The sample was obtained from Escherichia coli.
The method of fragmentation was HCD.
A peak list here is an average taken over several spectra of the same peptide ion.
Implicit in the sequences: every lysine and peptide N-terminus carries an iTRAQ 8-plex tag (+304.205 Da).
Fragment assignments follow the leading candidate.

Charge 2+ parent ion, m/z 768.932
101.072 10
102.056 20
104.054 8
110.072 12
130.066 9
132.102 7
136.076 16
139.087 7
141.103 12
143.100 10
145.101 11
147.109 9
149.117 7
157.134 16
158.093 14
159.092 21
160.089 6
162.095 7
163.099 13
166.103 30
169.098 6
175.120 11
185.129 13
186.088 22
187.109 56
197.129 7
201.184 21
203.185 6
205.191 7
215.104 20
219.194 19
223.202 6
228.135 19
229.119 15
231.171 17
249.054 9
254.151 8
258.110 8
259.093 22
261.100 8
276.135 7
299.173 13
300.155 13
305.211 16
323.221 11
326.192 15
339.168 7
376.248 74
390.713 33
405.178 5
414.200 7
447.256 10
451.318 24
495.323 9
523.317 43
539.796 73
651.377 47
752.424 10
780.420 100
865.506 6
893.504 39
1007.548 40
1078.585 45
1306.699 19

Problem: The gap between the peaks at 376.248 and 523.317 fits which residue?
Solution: A residue mass of 147.068, that of phenylalanine (F), matches the observed gap of 147.069.

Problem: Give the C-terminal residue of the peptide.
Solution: Residue: leucine or isoleucine (L/I).

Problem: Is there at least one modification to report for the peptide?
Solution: Negative.

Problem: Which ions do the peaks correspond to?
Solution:
y1 +L	132.102
y2 +V	231.171
b1 +A	376.248
b2 +F	523.317
b3 +Q	651.377
b4 +E	780.420
b5 +L	893.504
b6 +N	1007.548
b7 +A	1078.585
b9 +ID	1306.699
a2	495.323
a4	752.424
a5	865.506
internal LNA	299.173
internal AID	300.155
internal FQE	405.178
internal NAID	414.200
Imm-Q	101.072
Imm-E	102.056
whole tag	305.211

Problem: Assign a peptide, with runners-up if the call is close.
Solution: AFQELNAIDVL
Confidence in the match: firm, 99%